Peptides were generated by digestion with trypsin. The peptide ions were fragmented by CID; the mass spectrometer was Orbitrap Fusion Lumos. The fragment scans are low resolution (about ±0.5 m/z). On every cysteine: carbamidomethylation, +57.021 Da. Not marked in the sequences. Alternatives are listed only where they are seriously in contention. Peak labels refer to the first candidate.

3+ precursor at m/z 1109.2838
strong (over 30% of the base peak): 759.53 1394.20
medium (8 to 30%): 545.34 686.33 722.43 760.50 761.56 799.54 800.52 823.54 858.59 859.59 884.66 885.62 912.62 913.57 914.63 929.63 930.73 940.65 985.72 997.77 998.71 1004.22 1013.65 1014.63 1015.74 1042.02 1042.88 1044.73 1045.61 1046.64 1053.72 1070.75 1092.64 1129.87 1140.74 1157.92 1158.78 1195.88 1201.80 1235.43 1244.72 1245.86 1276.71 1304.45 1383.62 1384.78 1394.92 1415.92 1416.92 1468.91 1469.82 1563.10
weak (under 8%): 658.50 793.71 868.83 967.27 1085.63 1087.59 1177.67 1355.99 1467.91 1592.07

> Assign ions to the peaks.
[(545.34, "y5"), (658.50, "y6"), (686.33, "b7"), (759.53, "y7"), (760.50, "y7 M+1"), (799.54, "b8"), (858.59, "y8"), (859.59, "y8 M+1"), (912.62, "b9"), (913.57, "b9 M+1"), (929.63, "y9"), (930.73, "y9 M+1"), (1013.65, "b10"), (1044.73, "y10"), (1070.75, "b11"), (1140.74, "y11-NH3"), (1244.72, "y12"), (1467.91, "b15"), (1468.91, "b15 M+1")]

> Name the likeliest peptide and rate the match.
- AMLADIAILTGGQVISEEVGLSLDAVTLDLLGK | 99%

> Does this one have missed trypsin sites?
No missed cleavages.

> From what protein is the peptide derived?
Chaperonin GroEL (groEL, U1F8I4), residues 285 to 317.